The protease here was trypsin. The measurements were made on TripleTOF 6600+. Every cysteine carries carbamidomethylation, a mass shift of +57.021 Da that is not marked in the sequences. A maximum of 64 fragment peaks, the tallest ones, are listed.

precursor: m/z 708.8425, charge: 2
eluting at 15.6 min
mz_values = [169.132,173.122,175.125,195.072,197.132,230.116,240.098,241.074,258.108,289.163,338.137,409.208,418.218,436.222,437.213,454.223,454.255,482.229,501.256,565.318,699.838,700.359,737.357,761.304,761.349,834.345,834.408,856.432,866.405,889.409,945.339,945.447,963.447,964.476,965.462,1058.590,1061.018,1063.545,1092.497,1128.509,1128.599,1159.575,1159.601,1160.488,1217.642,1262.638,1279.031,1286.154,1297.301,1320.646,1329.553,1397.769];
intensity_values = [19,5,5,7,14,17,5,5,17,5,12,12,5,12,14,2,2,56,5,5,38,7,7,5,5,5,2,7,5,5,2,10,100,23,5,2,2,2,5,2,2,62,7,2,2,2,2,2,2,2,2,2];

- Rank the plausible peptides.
  QEPVPEGDYLNR (near certain)

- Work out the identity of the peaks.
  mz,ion
289.163,y2
565.318,y4
866.405,y7
963.447,y8
482.229,y8(2+)
1159.575,y10
258.108,b2
454.223,b4
737.357,b7
1128.509,b10
945.447,y8-H2O
240.098,b2-H2O
338.137,b3-NH3
436.222,b4-H2O
230.116,a2
699.838,parent-H2O(2+)

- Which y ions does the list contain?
  y2, y4, y7, y8 and y10.

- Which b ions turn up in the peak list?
  b2, b4, b7 and b10.